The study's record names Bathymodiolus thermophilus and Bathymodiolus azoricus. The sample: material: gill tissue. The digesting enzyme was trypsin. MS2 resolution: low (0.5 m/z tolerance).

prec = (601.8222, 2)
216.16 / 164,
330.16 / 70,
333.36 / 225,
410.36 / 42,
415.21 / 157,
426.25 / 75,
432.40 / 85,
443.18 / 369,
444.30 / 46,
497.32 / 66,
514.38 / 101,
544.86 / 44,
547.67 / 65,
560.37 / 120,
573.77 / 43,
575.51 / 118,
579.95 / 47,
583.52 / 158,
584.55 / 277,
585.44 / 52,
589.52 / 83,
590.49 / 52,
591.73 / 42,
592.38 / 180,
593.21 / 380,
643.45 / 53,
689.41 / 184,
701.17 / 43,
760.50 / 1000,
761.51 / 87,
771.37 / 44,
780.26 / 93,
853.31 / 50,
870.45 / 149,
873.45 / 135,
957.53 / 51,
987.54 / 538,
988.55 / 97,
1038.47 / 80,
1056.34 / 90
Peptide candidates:
- SQNIAEQVSVK (confident, 99%)
Calculated monoisotopic mass: 1201.6303 Da | Precursor error: -0.3 ppm | Intensity explained: 77% | Cleavages seen: 9 of 10 | Neutral mass: 1201.630 Da
What each peak is: 216.16 is b2; 330.16 is b3; 333.36 is y3; 415.21 is a4 or y4-NH3; 426.25 is b4-NH3; 432.40 is y4; 443.18 is b4; 444.30 is b4 13C; 497.32 is b5-NH3; 514.38 is b5; 560.37 is y5; 593.21 is parent-H2O 2+; 643.45 is b6; 689.41 is y6; 760.50 is y7; 761.51 is y7 13C; 771.37 is b7; 853.31 is b8-NH3; 870.45 is b8; 873.45 is y8; 957.53 is b9; 987.54 is y9; 988.55 is y9 13C; 1038.47 is b10-H2O; 1056.34 is b10